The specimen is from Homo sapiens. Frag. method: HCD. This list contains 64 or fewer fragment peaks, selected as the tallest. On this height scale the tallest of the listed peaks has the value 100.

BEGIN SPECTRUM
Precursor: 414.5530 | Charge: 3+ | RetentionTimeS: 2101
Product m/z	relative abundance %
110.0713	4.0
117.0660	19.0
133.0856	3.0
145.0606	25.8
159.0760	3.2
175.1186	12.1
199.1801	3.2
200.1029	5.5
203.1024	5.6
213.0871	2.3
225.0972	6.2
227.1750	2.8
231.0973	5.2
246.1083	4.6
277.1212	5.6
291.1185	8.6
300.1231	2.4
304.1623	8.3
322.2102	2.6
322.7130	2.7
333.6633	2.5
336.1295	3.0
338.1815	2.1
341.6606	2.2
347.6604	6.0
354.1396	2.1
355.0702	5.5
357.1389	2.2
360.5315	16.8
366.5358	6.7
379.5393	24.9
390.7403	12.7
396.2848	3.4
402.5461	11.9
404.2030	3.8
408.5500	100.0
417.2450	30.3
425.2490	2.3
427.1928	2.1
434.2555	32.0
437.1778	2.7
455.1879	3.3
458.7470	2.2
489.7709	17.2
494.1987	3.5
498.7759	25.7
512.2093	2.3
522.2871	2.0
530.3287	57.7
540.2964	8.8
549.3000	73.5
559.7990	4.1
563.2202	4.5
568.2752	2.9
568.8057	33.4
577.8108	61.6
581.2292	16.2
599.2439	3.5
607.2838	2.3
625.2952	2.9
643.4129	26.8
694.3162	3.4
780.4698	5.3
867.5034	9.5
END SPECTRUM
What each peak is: 175.12 [y1], 304.16 [y2], 417.25 [y3], 530.33 [y4], 643.41 [y5], 322.21 [y5(2+)], 780.47 [y6], 390.74 [y6(2+)], 867.50 [y7], 434.26 [y7(2+)], 498.78 [y8(2+)], 549.30 [y9(2+)], 366.54 [y9(3+)], 577.81 [y10(2+)], 145.06 [b2], 246.11 [b3], 599.24 [b6], 300.12 [b6(2+)], 425.25 [y7-H2O(2+)], 489.77 [y8-H2O(2+)], 540.30 [y9-H2O(2+)], 568.81 [y10-H2O(2+)], 357.14 [b4-H2O], 581.23 [b6-H2O], 291.12 [b6-H2O(2+)], 694.32 [b7-H2O], 347.66 [b7-H2O(2+)], 404.20 [b8-H2O(2+)], 117.07 [a2], 408.55 [p-H2O(3+)], 159.08 [int GT], 199.18 [int IL-CO], 203.10 [int TE-CO], 213.09 [int TE-H2O], 225.10 [int SH], 227.18 [int IL], 231.10 [int TE], 336.13 [int ESH-H2O], 338.18 [int SHI], 354.14 [int ESH], 455.19 [int TESH], 110.07 [imm(H)]
Best candidate: SGTESHILLER, probability 0.99
Modified residues: none
Molecular formula: C52H88N16O19
Monoisotopic mass: 1240.6412 Da
Precursor mass error: -3.2 ppm
Share of listed intensity explained: 85%
Backbone bonds with an ion: 10 of 10
Organism: Homo sapiens
Precursor neutral mass: 1240.637 Da